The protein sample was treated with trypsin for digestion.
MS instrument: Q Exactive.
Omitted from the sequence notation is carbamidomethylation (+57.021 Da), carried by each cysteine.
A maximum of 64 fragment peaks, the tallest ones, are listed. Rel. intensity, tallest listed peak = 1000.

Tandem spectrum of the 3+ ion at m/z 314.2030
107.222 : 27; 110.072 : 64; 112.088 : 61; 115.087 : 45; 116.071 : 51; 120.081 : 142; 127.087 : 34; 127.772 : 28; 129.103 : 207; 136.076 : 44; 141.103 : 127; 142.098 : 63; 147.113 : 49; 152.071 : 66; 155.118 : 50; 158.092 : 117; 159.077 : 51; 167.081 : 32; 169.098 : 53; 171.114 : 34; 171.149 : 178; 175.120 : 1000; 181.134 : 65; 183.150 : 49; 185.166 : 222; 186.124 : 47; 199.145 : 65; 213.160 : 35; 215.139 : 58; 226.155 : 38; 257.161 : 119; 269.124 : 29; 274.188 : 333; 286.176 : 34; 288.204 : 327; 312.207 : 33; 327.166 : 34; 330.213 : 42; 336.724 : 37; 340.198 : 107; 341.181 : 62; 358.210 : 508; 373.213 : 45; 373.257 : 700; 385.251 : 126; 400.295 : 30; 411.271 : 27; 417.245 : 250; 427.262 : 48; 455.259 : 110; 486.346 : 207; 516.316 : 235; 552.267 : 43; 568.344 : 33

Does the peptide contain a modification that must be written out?
Negative.

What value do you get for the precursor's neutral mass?
Neutral mass = 3 × (m/z − 1.00728) = 939.587 Da.

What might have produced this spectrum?
KTGAPLVVR
P(correct): 0.99

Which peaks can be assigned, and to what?
y1 (175.12), y2 (274.19), y3 (373.26), y4 (486.35), b4 (358.21), b5 (455.26), b6 (568.34), y1-NH3 (158.09), y2-NH3 (257.16), b4-H2O (340.20), b4-NH3 (341.18), a4 (330.21), int. AP-CO (141.10), int. TG (159.08), int. AP (169.10), int. VV-CO (171.15), int. LV-CO (185.17), int. VV (199.15), int. LV (213.16), int. TGAP (327.17), imm. R-NH3 (112.09)

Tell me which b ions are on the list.
b4, b5 and b6.

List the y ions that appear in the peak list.
y1, y2, y3 and y4.

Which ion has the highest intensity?
m/z 175.120 is due to y1, that is, the last residue (R), charge 1+.